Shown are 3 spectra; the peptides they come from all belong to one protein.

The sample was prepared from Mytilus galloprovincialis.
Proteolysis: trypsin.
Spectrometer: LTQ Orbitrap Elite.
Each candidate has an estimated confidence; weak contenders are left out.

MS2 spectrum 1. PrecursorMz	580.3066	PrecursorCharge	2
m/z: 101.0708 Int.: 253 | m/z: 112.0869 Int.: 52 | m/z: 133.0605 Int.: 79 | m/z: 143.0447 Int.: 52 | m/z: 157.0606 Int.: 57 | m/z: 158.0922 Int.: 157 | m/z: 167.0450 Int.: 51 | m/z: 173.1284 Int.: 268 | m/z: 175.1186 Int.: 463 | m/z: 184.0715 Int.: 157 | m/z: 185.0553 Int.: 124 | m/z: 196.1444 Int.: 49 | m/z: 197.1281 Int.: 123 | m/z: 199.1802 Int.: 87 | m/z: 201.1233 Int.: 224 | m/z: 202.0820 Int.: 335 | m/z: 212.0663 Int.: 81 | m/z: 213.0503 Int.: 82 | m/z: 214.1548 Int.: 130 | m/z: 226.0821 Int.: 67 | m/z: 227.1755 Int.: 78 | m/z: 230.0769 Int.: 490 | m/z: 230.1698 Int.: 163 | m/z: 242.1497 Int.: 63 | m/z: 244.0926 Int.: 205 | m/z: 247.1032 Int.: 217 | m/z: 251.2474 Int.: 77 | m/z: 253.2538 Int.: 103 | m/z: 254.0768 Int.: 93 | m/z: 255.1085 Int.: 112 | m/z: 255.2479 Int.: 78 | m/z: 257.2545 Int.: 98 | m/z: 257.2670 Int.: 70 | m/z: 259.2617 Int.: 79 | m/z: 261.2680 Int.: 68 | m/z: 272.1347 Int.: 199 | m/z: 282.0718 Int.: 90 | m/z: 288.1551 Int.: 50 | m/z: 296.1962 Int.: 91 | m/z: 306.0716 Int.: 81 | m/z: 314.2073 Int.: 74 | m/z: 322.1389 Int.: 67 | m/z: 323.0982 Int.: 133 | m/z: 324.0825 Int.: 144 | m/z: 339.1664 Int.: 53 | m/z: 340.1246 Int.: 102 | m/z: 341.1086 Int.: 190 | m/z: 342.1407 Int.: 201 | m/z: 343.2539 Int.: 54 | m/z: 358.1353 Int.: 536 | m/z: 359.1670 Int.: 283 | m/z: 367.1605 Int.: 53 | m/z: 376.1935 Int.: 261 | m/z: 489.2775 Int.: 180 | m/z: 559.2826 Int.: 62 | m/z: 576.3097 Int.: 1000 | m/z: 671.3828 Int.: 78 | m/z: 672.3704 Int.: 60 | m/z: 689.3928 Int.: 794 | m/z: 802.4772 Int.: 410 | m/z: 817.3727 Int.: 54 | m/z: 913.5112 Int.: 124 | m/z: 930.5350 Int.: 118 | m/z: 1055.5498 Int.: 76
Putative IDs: {"NDQLISISNR": "99%"}
Assigned peaks:
101.0708	immonium Q
112.0869	immonium R-NH3
158.0922	y1-NH3
173.1284	internal IS-CO
175.1186	y1
199.1802	internal LI-CO
201.1233	internal IS
202.0820	a2
212.0663	b2-H2O
213.0503	b2-NH3
214.1548	internal QL-CO
227.1755	internal LI
230.0769	b2
242.1497	internal QL
244.0926	internal DQ
272.1347	y2-NH3
288.1551	internal SIS
296.1962	internal LIS-H2O
314.2073	internal LIS
340.1246	b3-H2O
341.1086	b3-NH3
358.1353	b3
359.1670	y3-NH3
376.1935	y3
489.2775	y4
559.2826	y5-NH3
576.3097	y5
671.3828	y6-H2O
672.3704	y6-NH3
689.3928	y6
802.4772	y7
913.5112	y8-NH3
930.5350	y8

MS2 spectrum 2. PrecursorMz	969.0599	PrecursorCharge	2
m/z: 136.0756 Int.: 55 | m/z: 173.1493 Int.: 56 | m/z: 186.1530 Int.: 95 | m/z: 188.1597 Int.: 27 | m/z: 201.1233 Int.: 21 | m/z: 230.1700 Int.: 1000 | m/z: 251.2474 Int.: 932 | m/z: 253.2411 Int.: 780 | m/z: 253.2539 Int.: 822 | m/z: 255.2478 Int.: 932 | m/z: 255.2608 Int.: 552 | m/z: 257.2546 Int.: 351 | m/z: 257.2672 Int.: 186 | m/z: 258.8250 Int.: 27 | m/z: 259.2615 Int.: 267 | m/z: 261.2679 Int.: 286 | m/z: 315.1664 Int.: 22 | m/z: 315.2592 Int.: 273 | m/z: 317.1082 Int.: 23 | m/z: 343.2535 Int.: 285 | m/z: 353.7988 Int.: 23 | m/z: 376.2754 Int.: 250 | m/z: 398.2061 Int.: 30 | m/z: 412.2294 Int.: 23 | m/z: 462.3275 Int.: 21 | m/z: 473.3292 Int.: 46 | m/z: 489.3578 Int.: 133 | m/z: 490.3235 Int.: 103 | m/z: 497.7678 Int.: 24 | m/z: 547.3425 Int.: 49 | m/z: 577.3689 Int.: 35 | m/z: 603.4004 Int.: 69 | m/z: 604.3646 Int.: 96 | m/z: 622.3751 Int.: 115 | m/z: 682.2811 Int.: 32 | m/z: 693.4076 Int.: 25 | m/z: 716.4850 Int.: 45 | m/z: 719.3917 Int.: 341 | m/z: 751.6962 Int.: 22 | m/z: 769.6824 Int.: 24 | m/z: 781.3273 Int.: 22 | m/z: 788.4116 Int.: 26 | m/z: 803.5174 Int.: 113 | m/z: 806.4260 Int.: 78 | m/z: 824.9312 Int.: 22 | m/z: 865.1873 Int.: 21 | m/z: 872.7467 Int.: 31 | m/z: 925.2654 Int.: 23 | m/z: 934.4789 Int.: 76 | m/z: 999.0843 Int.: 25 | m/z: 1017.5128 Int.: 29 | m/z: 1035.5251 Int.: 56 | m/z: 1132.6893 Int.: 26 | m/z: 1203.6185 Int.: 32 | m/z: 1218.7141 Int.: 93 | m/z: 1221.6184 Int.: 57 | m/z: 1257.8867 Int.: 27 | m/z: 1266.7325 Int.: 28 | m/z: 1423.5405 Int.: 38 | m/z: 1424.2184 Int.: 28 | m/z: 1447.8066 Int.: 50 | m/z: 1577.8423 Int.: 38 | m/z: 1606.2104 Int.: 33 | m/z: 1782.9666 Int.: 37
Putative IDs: {"[TMT6plex]-LFGGN[Deamidated]SQTVSLNIK[TMT6plex]": "99%"}
Assigned peaks:
230.1700	cleaved tag
315.1664	internal SLN
315.2592	a1
317.1082	internal GGN[Deamidated]S
343.2535	b1
376.2754	y1
462.3275	a2
489.3578	y2
490.3235	b2
547.3425	b3
603.4004	y3
604.3646	b4
716.4850	y4
719.3917	b5
788.4116	b6-H2O
803.5174	y5
806.4260	b6
934.4789	b7
1017.5128	b8-H2O
1035.5251	b8
1203.6185	b10-H2O
1218.7141	y9
1221.6184	b10
1447.8066	y12
1577.8423	y13-NH3

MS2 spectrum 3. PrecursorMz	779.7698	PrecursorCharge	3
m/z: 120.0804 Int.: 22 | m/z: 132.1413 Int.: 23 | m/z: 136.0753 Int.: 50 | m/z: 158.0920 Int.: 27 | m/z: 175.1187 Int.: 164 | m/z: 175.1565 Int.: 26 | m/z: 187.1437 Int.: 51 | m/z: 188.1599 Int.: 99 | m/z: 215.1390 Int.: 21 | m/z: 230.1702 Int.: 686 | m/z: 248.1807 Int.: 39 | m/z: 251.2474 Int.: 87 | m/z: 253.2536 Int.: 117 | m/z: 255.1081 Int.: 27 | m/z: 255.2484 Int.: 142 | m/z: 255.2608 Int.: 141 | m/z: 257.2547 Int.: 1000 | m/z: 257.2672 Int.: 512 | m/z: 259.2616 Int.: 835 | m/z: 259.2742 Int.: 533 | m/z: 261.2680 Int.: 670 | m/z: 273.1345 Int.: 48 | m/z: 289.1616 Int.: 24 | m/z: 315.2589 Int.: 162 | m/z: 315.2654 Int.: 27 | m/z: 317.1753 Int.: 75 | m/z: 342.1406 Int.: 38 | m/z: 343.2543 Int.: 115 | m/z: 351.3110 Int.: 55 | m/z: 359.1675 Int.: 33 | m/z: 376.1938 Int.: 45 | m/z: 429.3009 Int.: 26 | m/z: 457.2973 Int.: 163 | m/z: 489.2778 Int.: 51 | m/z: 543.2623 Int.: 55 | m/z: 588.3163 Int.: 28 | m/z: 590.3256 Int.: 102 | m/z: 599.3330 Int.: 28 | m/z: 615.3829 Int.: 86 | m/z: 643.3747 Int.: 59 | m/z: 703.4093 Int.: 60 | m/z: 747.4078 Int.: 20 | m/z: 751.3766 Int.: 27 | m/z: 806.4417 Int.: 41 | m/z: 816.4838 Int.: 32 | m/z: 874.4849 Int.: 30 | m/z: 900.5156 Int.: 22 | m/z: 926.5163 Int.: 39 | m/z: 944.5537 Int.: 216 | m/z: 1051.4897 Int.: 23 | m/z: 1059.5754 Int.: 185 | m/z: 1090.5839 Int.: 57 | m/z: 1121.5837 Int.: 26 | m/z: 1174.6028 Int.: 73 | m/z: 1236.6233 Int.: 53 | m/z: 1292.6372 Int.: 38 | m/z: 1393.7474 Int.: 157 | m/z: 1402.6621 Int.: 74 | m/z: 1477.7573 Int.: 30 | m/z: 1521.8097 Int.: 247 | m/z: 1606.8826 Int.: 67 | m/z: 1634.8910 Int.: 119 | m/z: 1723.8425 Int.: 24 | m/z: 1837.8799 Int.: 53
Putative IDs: {"[TMT6plex]-INWYK[TMT6plex]DDQLITISNR": "99%"}
Assigned peaks:
136.0753	immonium Y
158.0920	y1-NH3
175.1187	y1
230.1702	cleaved tag
289.1616	y2
315.2589	a1
343.2543	b1
359.1675	y3-NH3
376.1938	y3
429.3009	a2
457.2973	b2
489.2778	y4
588.3163	internal K[TMT6plex]DD
590.3256	y5
615.3829	a3
643.3747	b3
703.4093	y6
751.3766	internal YK[TMT6plex]DD
806.4417	b4
874.4849	b10^2
944.5537	y8
1059.5754	y9
1174.6028	y10
1393.7474	b7
1521.8097	b8
1634.8910	b9

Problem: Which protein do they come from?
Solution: Obscurin-RhoGEF (MGAL_10B050380, A0A8B6D3Z8).